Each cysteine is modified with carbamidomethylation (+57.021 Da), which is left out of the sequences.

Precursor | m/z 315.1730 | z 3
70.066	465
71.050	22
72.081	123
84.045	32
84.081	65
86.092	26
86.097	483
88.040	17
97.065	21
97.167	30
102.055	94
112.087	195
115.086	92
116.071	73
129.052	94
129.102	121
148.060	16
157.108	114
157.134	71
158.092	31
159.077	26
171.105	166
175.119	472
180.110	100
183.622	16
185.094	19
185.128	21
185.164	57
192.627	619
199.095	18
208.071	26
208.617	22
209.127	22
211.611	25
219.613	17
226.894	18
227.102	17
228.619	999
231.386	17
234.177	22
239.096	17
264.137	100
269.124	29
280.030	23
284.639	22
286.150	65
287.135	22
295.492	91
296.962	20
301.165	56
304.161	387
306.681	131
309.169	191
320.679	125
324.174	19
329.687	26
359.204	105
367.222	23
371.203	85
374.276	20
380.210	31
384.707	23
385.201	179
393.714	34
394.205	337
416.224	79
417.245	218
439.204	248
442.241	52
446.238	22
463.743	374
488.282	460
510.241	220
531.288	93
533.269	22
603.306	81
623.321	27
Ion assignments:
228.619: b3++
86.097: imm. L/I
175.119: y1
488.282: y4
304.161: y2
439.204: b3-NH3
510.241: b4-NH3
417.245: y3
112.087: imm. R-NH3
309.169: prec-H2O+++
385.201: b6++
171.105: b2++
320.679: b5++
157.108: a1
264.137: b4++
102.055: imm. E
371.203: y6-H2O++
603.306: y5
157.134: int(AL-CO)
286.150: y2-H2O
84.045: imm. E-H2O
158.092: y1-NH3
380.210: y6++
623.321: b5-NH3
287.135: y2-NH3
209.127: y3++
185.128: int(AL)
324.174: b2-NH3
219.613: b3-H2O++
88.040: imm. D
Putative peptide: (fo)-RRDALER, high
Mods: formylation on the N-terminus; Precursor error: -2.5 ppm; Matched intensity: 58%; Backbone bonds with an ion: 6 of 6; Protein: Alpha-actinin-3 (Actn3, O88990); Position in protein: 506-512

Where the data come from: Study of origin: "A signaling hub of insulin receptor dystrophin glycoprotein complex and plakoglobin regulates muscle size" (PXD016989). Sample species: Mus musculus. Experimental condition: extract: anion exchange (Resource Q) protein complex fraction, SDS-PAGE lane in-gel digest. The sample was digested using trypsin. The mass spectrometer used was Q Exactive, with HCD as the fragmentation method.